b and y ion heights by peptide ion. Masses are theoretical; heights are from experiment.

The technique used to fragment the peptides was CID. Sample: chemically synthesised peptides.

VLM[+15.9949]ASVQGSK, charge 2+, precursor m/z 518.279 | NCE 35
936.482; 1.64 [y9]
889.445; 3.69 [b9]
823.398; 100.00 [y8]
802.413; 1.45 [b8]
745.391; 7.76 [b7]
676.362; 78.76 [y7]
617.333; 3.93 [b6]
605.325; 34.89 [y6]
518.293; 0.02 [y5]
518.264; 0.02 [b5]
468.745; 42.11 [y9²⁺]
431.232; 12.26 [b4]
419.225; 11.71 [y4]
412.203; 77.78 [y8²⁺]
360.195; 24.61 [b3]
303.166; 0.08 [y6²⁺]
291.166; 17.30 [y3]
259.650; 0.15 [y5²⁺]
234.145; 1.81 [y2]
213.160; 19.41 [b2]
147.113; 0.43 [y1]

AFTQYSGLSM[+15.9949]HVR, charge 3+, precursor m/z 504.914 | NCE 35
1065.515; 0.03 [y9]
955.452; 0.06 [b9]
902.451; 0.17 [y8]
868.420; 0.29 [b8]
815.419; 0.02 [y7]
758.398; 0.04 [y6]
755.336; 0.12 [b7]
721.348; 1.51 [y12²⁺]
698.314; 0.45 [b6]
647.814; 100.00 [y11²⁺]
645.314; 0.73 [y5]
611.282; 1.45 [b5]
597.290; 13.01 [y10²⁺]
558.282; 0.90 [y4]
533.261; 14.04 [y9²⁺]
451.729; 5.23 [y8²⁺]
448.219; 1.27 [b4]
411.246; 0.65 [y3]
408.213; 1.67 [y7²⁺]
323.160; 1.77 [y5²⁺]
320.160; 2.94 [b3]
274.187; 0.72 [y2]
219.113; 9.68 [b2]
206.127; 0.04 [y3²⁺]
175.119; 0.58 [y1]

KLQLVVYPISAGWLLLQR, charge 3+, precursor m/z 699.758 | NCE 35
1568.920; 0.17 [b14]
1455.836; 1.34 [b13]
1416.800; 0.34 [y12]
1269.757; 5.33 [b12]
1253.736; 5.19 [y11]
1212.735; 2.78 [b11]
1156.684; 5.86 [y10]
1141.698; 2.80 [b10]
1054.666; 7.36 [b9]
1043.600; 10.80 [y9]
962.077; 22.80 [b17²⁺]
956.568; 14.61 [y8]
941.582; 9.66 [b8]
928.543; 13.24 [y16²⁺]
898.048; 28.32 [b16²⁺]
885.531; 31.79 [y7]
864.514; 10.03 [y15²⁺]
844.529; 18.20 [b7]
841.506; 66.94 [b15²⁺]
828.509; 21.62 [y6]
807.972; 12.14 [y14²⁺]
784.964; 76.12 [b14²⁺]
758.438; 7.72 [y13²⁺]
728.422; 26.05 [b13²⁺]
708.904; 7.25 [y12²⁺]
681.466; 100.00 [b6]
642.430; 43.55 [y5]
635.382; 34.79 [b12²⁺]
627.372; 19.53 [y11²⁺]
606.871; 16.35 [b11²⁺]
582.397; 19.69 [b5]
571.353; 17.71 [b10²⁺]
529.346; 51.76 [y4]
522.303; 11.97 [y9²⁺]
483.329; 6.97 [b4]
478.787; 3.27 [y8²⁺]
471.295; 15.09 [b8²⁺]
443.269; 5.11 [y7²⁺]
416.262; 47.80 [y3]
414.758; 7.00 [y6²⁺]
370.245; 2.41 [b3]
341.237; 2.78 [b6²⁺]
321.719; 1.05 [y5²⁺]
303.178; 16.16 [y2]
291.702; 0.65 [b5²⁺]
265.176; 1.15 [y4²⁺]
242.186; 5.30 [b2]
242.168; 5.30 [b4²⁺]

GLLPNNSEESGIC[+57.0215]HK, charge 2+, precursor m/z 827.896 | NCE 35
1508.680; 0.66 [b14]
1371.621; 15.14 [b13]
1371.596; 15.14 [y12]
1274.543; 0.75 [y11]
1211.590; 2.70 [b12]
1160.500; 2.34 [y10]
1098.506; 0.87 [b11]
1046.457; 3.21 [y9]
1041.485; 0.49 [b10]
959.425; 2.74 [y8]
954.453; 1.62 [b9]
799.386; 3.73 [y14²⁺]
754.844; 3.77 [b14²⁺]
742.844; 22.53 [y13²⁺]
701.340; 5.51 [y6]
696.367; 2.68 [b7]
686.302; 100.00 [y12²⁺]
637.775; 2.56 [y11²⁺]
614.308; 3.60 [y5]
609.336; 0.75 [b6]
580.754; 0.83 [y10²⁺]
557.286; 2.09 [y4]
495.293; 0.35 [b5]
480.216; 0.89 [y8²⁺]
444.202; 3.67 [y3]
381.250; 0.18 [b4]
284.197; 1.85 [b3]
284.172; 1.85 [y2]

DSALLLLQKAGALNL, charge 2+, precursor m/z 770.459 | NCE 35
1424.884; 0.05 [y14]
1408.816; 0.39 [b14]
1337.851; 0.21 [y13]
1294.773; 41.89 [b13]
1266.814; 1.03 [y12]
1181.689; 40.53 [b12]
1153.730; 8.76 [y11]
1110.652; 25.44 [b11]
1053.630; 37.62 [b10]
1040.646; 20.98 [y10]
982.593; 23.74 [b9]
927.562; 32.13 [y9]
854.498; 32.15 [b8]
814.478; 39.53 [y8]
726.440; 60.55 [b7]
712.945; 64.84 [y14²⁺]
704.912; 100.00 [b14²⁺]
686.420; 36.50 [y7]
669.429; 9.83 [y13²⁺]
647.890; 36.38 [b13²⁺]
633.911; 7.14 [y12²⁺]
613.356; 33.42 [b6]
591.348; 66.60 [b12²⁺]
577.369; 4.52 [y11²⁺]
558.325; 16.61 [y6]
555.830; 18.40 [b11²⁺]
527.319; 4.03 [b10²⁺]
500.271; 17.41 [b5]
491.800; 2.38 [b9²⁺]
487.287; 10.22 [y5]
464.285; 0.98 [y9²⁺]
430.266; 7.12 [y4]
387.187; 5.27 [b4]
359.229; 10.85 [y3]
274.103; 1.73 [b3]
246.145; 10.16 [y2]

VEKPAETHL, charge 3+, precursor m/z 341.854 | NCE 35
755.393; 0.22 [b7]
667.341; 26.78 [y6]
654.346; 0.07 [b6]
570.288; 1.46 [y5]
525.303; 0.27 [b5]
499.251; 5.34 [y4]
462.743; 100.00 [y8²⁺]
454.266; 45.68 [b4]
446.730; 24.98 [b8²⁺]
398.222; 65.92 [y7²⁺]
378.200; 0.40 [b7²⁺]
370.208; 7.12 [y3]
357.213; 0.51 [b3]
334.174; 10.71 [y6²⁺]
285.648; 2.76 [y5²⁺]
269.161; 2.93 [y2]
263.155; 2.78 [b5²⁺]
229.118; 12.77 [b2]
132.102; 5.89 [y1]

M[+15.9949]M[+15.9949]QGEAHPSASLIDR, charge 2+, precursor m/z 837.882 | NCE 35
1527.722; 0.05 [y14]
1500.646; 7.79 [b14]
1385.619; 2.47 [b13]
1380.687; 2.90 [y13]
1272.535; 1.85 [b12]
1252.628; 6.75 [y12]
1195.607; 2.69 [y11]
1159.451; 1.21 [b11]
1072.419; 3.25 [b10]
1066.564; 18.20 [y10]
1001.382; 1.49 [b9]
995.527; 25.15 [y9]
914.349; 0.53 [b8]
858.468; 100.00 [y8]
817.297; 38.87 [b7]
764.365; 4.13 [y14²⁺]
761.415; 9.78 [y7]
693.313; 0.34 [b13²⁺]
690.847; 4.14 [y13²⁺]
680.238; 4.89 [b6]
674.383; 5.53 [y6]
626.818; 0.95 [y12²⁺]
609.201; 4.77 [b5]
603.346; 7.56 [y5]
598.307; 1.15 [y11²⁺]
580.229; 0.56 [b11²⁺]
536.713; 0.14 [b10²⁺]
533.786; 0.47 [y10²⁺]
516.314; 3.57 [y4]
501.194; 0.33 [b9²⁺]
498.267; 0.71 [y9²⁺]
480.158; 1.27 [b4]
423.137; 1.81 [b3]
409.152; 0.06 [b7²⁺]
403.230; 1.98 [y3]
381.211; 0.31 [y7²⁺]
295.078; 2.25 [b2]
290.146; 1.67 [y2]

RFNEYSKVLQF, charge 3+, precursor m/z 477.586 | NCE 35
1137.605; 0.05 [b9]
1024.521; 0.03 [b8]
925.453; 0.14 [b7]
884.488; 0.83 [y7]
797.358; 3.22 [b6]
721.424; 7.09 [y6]
710.326; 4.30 [b5]
637.824; 0.42 [y10²⁺]
633.336; 100.00 [b10²⁺]
569.306; 22.38 [b9²⁺]
564.290; 0.46 [y9²⁺]
547.262; 14.95 [b4]
512.764; 3.76 [b8²⁺]
507.269; 0.80 [y8²⁺]
506.297; 1.70 [y4]
463.230; 9.48 [b7²⁺]
418.220; 2.88 [b3]
407.229; 3.48 [y3]
399.182; 4.68 [b6²⁺]
361.216; 1.42 [y6²⁺]
355.666; 5.97 [b5²⁺]
304.177; 1.46 [b2]
294.145; 4.67 [y2]
274.135; 1.63 [b4²⁺]
166.086; 25.00 [y1]